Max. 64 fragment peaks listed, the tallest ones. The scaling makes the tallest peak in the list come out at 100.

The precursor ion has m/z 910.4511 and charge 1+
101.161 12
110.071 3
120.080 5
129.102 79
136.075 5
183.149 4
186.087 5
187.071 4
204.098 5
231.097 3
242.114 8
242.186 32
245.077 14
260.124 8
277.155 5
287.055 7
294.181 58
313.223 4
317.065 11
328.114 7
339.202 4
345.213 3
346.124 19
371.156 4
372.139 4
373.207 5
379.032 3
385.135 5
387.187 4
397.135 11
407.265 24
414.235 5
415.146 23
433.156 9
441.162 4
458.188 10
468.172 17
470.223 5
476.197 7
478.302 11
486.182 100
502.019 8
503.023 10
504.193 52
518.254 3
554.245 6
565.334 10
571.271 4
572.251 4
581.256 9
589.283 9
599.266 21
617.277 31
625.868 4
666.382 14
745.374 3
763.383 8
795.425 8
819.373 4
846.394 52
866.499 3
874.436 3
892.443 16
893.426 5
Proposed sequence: DETSALKF
Match confidence: very high
Modifications: none; Precursor error: -0.6 ppm; Share of listed intensity explained: 59%; Backbone bonds with an ion: 7 of 7; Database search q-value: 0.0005; Taxon: Homo sapiens; Precursor neutral mass: 909.444 Da
Peak annotations: y(2) (294.181), y(3) (407.265), y(4) (478.302), y(5) (565.334), y(6) (666.382), y(7) (795.425), b(2) (245.077), b(3) (346.124), b(4) (433.156), b(5) (504.193), b(6) (617.277), b(7) (745.374), b(4)-18 (415.146), b(5)-18 (486.182), b(6)-18 (599.266), a(5) (476.197), a(6) (589.283), prec-18 (892.443), prec-17 (893.426), internal ET (231.097), internal TSA-18 (242.114), internal LK (242.186), internal TSA (260.124), internal ALK (313.223), internal TSAL (373.207), imm. F (120.080)

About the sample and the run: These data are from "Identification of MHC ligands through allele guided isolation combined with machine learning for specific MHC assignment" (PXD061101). In terms of species, the sample is from Homo sapiens. Sample conditions: strain: LP-1; material: cell line MHC class I immunopeptides; extract: 35% acetonitrile C18 elution. Protease digestion: not performed. The peptide ions were fragmented by HCD; the mass spectrometer was Q Exactive.